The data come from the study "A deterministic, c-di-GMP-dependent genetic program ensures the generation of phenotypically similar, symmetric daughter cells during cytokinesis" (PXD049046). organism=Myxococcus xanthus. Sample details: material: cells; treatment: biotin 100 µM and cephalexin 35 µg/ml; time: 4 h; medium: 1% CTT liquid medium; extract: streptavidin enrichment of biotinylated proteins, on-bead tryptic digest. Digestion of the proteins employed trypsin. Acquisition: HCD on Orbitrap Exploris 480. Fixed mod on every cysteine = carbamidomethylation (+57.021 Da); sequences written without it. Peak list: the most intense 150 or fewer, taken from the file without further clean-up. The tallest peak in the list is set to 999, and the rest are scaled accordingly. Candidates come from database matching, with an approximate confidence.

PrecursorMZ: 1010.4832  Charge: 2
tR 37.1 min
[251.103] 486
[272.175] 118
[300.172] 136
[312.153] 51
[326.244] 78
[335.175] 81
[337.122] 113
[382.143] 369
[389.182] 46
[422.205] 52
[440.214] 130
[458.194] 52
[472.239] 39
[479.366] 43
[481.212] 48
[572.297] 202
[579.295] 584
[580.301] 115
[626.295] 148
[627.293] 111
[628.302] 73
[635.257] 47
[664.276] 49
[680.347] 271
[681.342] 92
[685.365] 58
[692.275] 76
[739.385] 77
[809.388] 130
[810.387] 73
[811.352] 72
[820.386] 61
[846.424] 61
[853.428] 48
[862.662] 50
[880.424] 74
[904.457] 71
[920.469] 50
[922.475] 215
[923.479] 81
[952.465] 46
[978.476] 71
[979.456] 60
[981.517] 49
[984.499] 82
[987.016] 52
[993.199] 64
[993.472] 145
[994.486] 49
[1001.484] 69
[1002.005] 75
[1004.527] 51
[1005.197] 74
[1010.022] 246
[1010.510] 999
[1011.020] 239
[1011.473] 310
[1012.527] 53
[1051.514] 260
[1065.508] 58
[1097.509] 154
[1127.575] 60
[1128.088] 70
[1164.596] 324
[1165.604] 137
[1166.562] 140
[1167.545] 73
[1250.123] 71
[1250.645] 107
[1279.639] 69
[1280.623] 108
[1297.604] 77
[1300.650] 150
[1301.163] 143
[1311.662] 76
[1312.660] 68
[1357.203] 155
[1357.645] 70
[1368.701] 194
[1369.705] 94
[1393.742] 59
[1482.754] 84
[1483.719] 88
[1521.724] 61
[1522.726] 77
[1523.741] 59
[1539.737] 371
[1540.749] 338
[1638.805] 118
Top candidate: SYMVGNGFLELETPFMGK
Confidence in the match: 0.99
Modifications: none
Formula: C92H138N20O27S2
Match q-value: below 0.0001
Species: Myxococcus xanthus
Explained peaks: 335.175 = y3 | 579.295 = y5 | 680.347 = y6 | 809.388 = y7 | 922.475 = y8 | 1051.514 = y9 | 1164.596 = y10 | 1311.662 = y11 | 1368.701 = y12 | 1539.737 = y14 | 1638.805 = y15 | 251.103 = b2 | 382.143 = b3 | 481.212 = b4 | 904.457 = y8-H2O | 1521.724 = y14-H2O | 1522.726 = y14-NH3 | 635.257 = b6-NH3 | 692.275 = b7-NH3 | 1001.484 = precursor-H2O 2+ | 580.301 = y5 iso1 | 810.387 = y7 iso1 | 923.479 = y8 iso1 | 1165.604 = y10 iso1 | 1312.660 = y11 iso1 | 1369.705 = y12 iso1 | 1523.741 = y14-NH3 iso1 | 1540.749 = y14 iso1